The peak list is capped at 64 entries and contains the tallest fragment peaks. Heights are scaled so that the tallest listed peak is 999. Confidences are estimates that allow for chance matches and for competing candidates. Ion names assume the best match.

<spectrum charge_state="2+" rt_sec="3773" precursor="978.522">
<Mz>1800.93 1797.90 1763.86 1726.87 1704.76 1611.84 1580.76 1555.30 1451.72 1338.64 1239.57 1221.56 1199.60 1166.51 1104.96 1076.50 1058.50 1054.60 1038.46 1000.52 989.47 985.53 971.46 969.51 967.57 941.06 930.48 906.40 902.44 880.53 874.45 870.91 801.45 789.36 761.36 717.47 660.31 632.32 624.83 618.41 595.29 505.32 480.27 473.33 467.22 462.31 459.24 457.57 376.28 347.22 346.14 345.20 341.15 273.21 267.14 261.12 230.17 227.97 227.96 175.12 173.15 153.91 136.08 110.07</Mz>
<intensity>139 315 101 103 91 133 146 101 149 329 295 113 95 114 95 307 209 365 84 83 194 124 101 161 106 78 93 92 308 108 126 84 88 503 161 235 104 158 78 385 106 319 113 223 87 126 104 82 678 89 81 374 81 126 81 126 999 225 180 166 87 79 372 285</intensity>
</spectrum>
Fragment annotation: y(1) +K(tmt) (376.28); y(2) +E (505.32); y(3) +I (618.41); y(4) +V (717.47); y(5) +Y (880.53); y(6) +S (967.57); y(7) +S (1054.60); y(13) (1611.84); b(1) +(tmt)-D (345.20); b(2) +N (459.24); b(5) +GGS (660.31); b(6) +E (789.36); b(7) +I (902.44); b(8) +S (989.47); b(9) +S (1076.50); b(10) +Y (1239.57); b(11) +V (1338.64); b(12) +I (1451.72); b(13) +E (1580.76); b(8)-18 (971.46); b(9)-18 (1058.50); b(10)-18 (1221.56); a(5) (632.32); a(6) (761.36); a(7) (874.45); prec-18^2+ (969.51); immonium Y (136.08); cleaved tag (230.17)
Plausible peptides:
* (tmt)-DNGGSEISSYVIEK(tmt), probability 0.99
Elemental formula: C79[13C]8H140N18[15N]2O30
Calculated mass: 1955.0253 Da
Intensity explained: 64%
Bond coverage: 11 of 13
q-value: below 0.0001
From protein: Bent, isoform F (bt, D1YSG0)
Position in protein: 5984-5997
Organism: Drosophila melanogaster
Residues whose order the peaks leave open: G3-S5

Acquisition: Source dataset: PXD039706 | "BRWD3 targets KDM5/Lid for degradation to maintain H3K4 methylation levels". Origin (species): Drosophila melanogaster. Sample conditions: material: embryos; time: 18-24 h after egg laying; extract: anti-HA immunoprecipitation; mixed conditions: BRWD3-HA IP and Oregon-R control IP, 3 replicates each. The proteins underwent trypsin digestion. These are HCD spectra acquired on Orbitrap Fusion.